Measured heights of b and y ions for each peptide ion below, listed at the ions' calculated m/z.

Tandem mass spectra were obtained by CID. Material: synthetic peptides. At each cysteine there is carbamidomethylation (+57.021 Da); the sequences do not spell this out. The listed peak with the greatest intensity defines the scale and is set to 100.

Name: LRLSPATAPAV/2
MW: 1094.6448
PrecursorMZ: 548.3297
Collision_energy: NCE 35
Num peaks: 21
189.123 1 y2
270.192 1 b2
286.176 54 y3
357.213 11 y4
370.227 1 b7^2+
383.277 1 b3
405.745 5 b8^2+
454.272 15 b9^2+
458.261 2 y5
470.309 5 b4
489.790 37 b10^2+
529.298 1 y6
567.361 1 b5
626.351 5 y7
638.398 5 b6
713.383 1 y8
739.446 16 b7
810.483 100 b8
826.467 1 y9
907.536 1 b9
978.573 3 b10

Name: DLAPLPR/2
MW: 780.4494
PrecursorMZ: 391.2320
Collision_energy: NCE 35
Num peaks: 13
175.119 1 y1
229.118 28 b2
241.658 8 y4^2+
272.172 1 y2
277.176 8 y5^2+
300.155 64 b3
333.719 1 y6^2+
385.256 1 y3
397.208 1 b4
482.309 100 y4
510.292 1 b5
553.346 34 y5
607.345 1 b6

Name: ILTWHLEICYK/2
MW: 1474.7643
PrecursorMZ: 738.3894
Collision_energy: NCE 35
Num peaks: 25
227.175 4 b2
310.176 8 y2
326.184 1 b5^2+
328.223 5 b3
413.212 3 y6^2+
447.248 4 b7^2+
470.207 18 y3
481.742 26 y7^2+
514.302 2 b4
574.781 26 y8^2+
583.291 22 y4
625.305 100 y9^2+
651.361 20 b5
665.337 6 b10^2+
681.847 40 y10^2+
712.333 28 y5
764.445 13 b6
825.417 46 y6
893.488 21 b7
962.476 60 y7
1006.572 16 b8
1148.556 20 y8
1166.603 8 b9
1249.603 18 y9
1329.666 12 b10

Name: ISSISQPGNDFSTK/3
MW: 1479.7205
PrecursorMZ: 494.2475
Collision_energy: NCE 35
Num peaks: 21
147.113 1 y1
201.123 3 b2
288.155 1 b3
335.193 1 y3
356.169 1 y6^2+
401.239 1 b4
433.206 17 y8^2+
482.261 100 y4
488.271 7 b5
497.235 1 y9^2+
540.751 1 y10^2+
597.288 1 y5
597.293 1 y11^2+
616.330 6 b6
640.810 4 y12^2+
711.331 2 y6
713.383 1 b7
768.352 1 y7
770.404 1 b8
865.405 7 y8
999.474 1 b10

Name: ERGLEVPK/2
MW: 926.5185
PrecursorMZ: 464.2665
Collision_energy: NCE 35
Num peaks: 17
147.113 4 y1
244.166 49 y2
286.151 2 b2
293.153 1 b5^2+
293.184 1 y5^2+
343.172 20 b3
343.234 20 y3
391.214 5 b7^2+
399.745 42 y7^2+
456.257 30 b4
472.277 1 y4
585.299 36 b5
585.361 36 y5
642.382 4 y6
684.367 100 b6
781.420 1 b7
798.483 1 y7

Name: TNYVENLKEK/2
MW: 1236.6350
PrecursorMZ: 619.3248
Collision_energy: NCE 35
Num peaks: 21
216.098 39 b2
276.155 12 y2
316.192 1 y5^2+
379.161 49 b3
404.250 12 y3
430.248 3 y7^2+
478.230 10 b4
511.779 65 y8^2+
517.334 11 y4
546.272 2 b9^2+
568.801 28 y9^2+
607.272 5 b5
631.377 31 y5
721.315 2 b6
760.420 100 y6
834.399 12 b7
859.488 99 y7
962.494 4 b8
1022.552 82 y8
1091.537 21 b9
1136.595 1 y9